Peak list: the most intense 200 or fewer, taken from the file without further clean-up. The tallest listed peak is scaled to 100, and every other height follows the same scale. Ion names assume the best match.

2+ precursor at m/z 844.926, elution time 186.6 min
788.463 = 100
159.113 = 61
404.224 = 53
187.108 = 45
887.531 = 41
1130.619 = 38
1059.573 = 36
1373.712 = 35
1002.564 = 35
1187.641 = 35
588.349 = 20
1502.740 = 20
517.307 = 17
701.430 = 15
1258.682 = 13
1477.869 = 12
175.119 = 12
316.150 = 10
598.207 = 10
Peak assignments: y1 (175.12); y3 (404.22); y4 (517.31); y5 (588.35); y6 (701.43); y7 (788.46); y8 (887.53); y9 (1059.57); y10 (1187.64); y11 (1258.68); y12 (1373.71); y13 (1502.74); b2 (187.11); b3 (316.15); a2 (159.11)
Leading candidate: SVEDAQD[+57.0215]VSLALTQR (confidence 70%)
Precursor neutral mass: 1687.837 Da

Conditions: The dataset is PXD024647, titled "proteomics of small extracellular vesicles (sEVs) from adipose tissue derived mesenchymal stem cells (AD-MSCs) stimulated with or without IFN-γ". This one is from Homo sapiens. Sample details: strain: adipose tissue-derived mesenchymal stem cells (passage 4); material: small extracellular vesicles from culture supernatant; treatment: none (control); medium: serum-free advanced DMEM with GlutaMAX; time: 48 h conditioning; extract: ultracentrifugation-enriched small extracellular vesicles, tryptic digest. Proteolytic enzyme: trypsin. The instrument used was Q Exactive HF.